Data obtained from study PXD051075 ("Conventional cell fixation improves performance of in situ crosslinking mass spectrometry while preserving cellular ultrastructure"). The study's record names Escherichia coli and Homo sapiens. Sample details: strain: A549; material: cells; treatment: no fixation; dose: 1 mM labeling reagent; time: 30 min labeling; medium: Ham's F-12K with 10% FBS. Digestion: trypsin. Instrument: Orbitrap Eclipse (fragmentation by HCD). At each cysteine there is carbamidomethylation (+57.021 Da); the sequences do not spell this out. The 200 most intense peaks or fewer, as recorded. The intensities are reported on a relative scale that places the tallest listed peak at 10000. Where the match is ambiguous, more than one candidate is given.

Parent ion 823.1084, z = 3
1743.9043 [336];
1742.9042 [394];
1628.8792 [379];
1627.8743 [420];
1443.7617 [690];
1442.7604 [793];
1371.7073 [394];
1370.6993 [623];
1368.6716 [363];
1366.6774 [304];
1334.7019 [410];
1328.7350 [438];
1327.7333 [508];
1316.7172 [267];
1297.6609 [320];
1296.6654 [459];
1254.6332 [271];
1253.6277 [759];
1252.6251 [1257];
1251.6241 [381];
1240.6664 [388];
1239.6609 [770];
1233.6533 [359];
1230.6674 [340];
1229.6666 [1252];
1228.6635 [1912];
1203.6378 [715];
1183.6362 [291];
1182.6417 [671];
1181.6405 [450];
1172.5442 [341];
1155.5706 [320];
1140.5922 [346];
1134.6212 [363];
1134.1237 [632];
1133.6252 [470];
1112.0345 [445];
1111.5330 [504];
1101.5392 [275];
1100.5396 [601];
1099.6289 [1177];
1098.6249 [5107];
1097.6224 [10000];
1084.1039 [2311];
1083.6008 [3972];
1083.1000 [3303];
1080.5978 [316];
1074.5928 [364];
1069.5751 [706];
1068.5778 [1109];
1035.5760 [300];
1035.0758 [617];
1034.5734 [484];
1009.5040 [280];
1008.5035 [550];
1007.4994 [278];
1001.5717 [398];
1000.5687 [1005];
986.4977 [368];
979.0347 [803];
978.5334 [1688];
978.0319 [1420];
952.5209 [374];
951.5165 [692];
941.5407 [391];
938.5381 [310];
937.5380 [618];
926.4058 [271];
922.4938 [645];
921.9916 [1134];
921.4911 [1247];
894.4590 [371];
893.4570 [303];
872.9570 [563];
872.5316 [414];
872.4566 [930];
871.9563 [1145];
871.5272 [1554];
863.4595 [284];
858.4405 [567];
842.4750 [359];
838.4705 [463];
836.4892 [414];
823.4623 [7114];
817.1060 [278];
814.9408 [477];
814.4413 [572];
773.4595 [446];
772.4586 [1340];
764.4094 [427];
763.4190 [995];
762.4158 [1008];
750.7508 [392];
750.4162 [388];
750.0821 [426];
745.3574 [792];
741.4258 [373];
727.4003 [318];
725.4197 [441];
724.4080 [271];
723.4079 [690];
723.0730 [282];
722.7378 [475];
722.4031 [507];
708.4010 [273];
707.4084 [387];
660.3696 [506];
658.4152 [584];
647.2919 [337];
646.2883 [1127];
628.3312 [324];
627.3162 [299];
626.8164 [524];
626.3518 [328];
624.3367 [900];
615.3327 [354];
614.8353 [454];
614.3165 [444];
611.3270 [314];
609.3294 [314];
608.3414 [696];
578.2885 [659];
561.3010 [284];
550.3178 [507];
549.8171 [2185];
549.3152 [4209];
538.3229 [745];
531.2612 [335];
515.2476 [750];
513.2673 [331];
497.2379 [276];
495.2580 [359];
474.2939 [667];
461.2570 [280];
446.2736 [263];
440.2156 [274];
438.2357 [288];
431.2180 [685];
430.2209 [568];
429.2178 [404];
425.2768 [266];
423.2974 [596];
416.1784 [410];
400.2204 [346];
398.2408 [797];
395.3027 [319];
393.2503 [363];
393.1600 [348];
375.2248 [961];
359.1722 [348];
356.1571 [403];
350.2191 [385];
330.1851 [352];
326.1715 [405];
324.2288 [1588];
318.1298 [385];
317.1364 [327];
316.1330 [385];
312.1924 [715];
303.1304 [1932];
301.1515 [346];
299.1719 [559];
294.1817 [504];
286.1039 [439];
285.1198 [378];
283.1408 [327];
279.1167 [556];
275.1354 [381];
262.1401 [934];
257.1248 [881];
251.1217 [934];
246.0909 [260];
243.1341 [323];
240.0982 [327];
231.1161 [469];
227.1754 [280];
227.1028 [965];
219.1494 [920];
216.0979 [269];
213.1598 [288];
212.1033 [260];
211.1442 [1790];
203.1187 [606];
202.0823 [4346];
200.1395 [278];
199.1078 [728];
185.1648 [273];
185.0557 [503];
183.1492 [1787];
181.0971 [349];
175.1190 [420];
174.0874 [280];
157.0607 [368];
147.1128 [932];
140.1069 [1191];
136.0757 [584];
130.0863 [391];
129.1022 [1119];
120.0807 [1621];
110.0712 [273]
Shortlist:
1. SNTPILVDGKDVMPEVNK[Propionyl]VLDK (confidence 90%)
Elemental formula: C108H183N27O36S | Error: -0.2 ppm | Explained intensity: 65% | Cleavages seen: 19 of 21 | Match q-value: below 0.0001 | Species: Homo sapiens | Neutral mass: 2466.303 Da
Annotated peaks: 129.1022 y1-H2O, 130.0863 y1-NH3, 147.1128 y1, 174.0874 a2, 181.0971 internal-TP-H2O, 183.1492 internal-PI-CO, 185.0557 b2-NH3, 185.1648 internal-LV-CO, 199.1078 internal-TP, 202.0823 b2, 211.1442 internal-PI, 213.1598 internal-LV, 216.0979 internal-NT, 227.1028 internal-PE, 227.1754 internal-IL, 231.1161 internal-VM, 262.1401 y2, 275.1354 a3, 285.1198 b3-H2O, 286.1039 b3-NH3, 294.1817 internal-TPI-H2O, 299.1719 internal-NK[Propionyl], 301.1515 internal-DGK, 303.1304 b3, 312.1924 internal-TPI, 324.2288 internal-PIL, 326.1715 internal-PEV, 375.2248 y3, 398.2408 internal-VNK[Propionyl], 400.2204 internal-VDGK, 416.1784 internal-DGKD, 423.2974 internal-PILV, 425.2768 internal-TPIL, 440.2156 internal-PEVN, 474.2939 y4, 495.2580 b5-H2O, 513.2673 b5, 538.3229 internal-PILVD, 549.3152 y9^2, 549.8171 y9^2 M+1, 550.3178 y9^2 M+2, 608.3414 b6-H2O, 609.3294 b6-NH3, 611.3270 b12-H2O^2, 614.8353 y10^2, 615.3327 y10^2 M+1, 624.3367 internal-PEVNK[Propionyl], 626.3518 b6, 658.4152 y5, 707.4084 b7-H2O, 708.4010 b7-NH3, 722.4031 y19^3, 722.7378 y19^3 M+1, 723.0730 y19^3 M+2, 723.4079 internal-PEVNK[Propionyl]V, 724.4080 internal-PEVNK[Propionyl]V M+1, 725.4197 b7, 772.4586 y6, 773.4595 y6 M+1, 814.4413 y14^2, 814.9408 y14^2 M+1, 817.1060 precursor-H2O^3, 871.5272 y7, 871.9563 y15^2, 872.4566 y15^2 M+1, 872.5316 y7 M+1, 872.9570 y15^2 M+2, 921.4911 y16^2, 921.9916 y16^2 M+1, 922.4938 y16^2 M+2, 978.0319 y17^2, 978.5334 y17^2 M+1, 979.0347 y17^2 M+2, 1000.5687 y8, 1001.5717 y8 M+1, 1034.5734 y18^2, 1035.0758 y18^2 M+1, 1035.5760 y18^2 M+2, 1074.5928 y19-NH3^2, 1080.5978 y9-NH3, 1083.1000 y19^2, 1083.6008 y19^2 M+1, 1084.1039 y19^2 M+2, 1097.6224 y9, 1098.6249 y9 M+1, 1099.6289 y9 M+2, 1133.6252 y20^2, 1134.1237 y20^2 M+1, 1134.6212 y20^2 M+2, 1140.5922 b11, 1181.6405 y21-H2O^2, 1228.6635 y10, 1229.6666 y10 M+1, 1230.6674 y10 M+2, 1239.6609 b12, 1240.6664 b12 M+1, 1327.7333 y11, 1328.7350 y11 M+1, 1370.6993 b13, 1371.7073 b13 M+1, 1442.7604 y12, 1443.7617 y12 M+1, 1627.8743 y14, 1628.8792 y14 M+1, 1742.9042 y15, 1743.9043 y15 M+1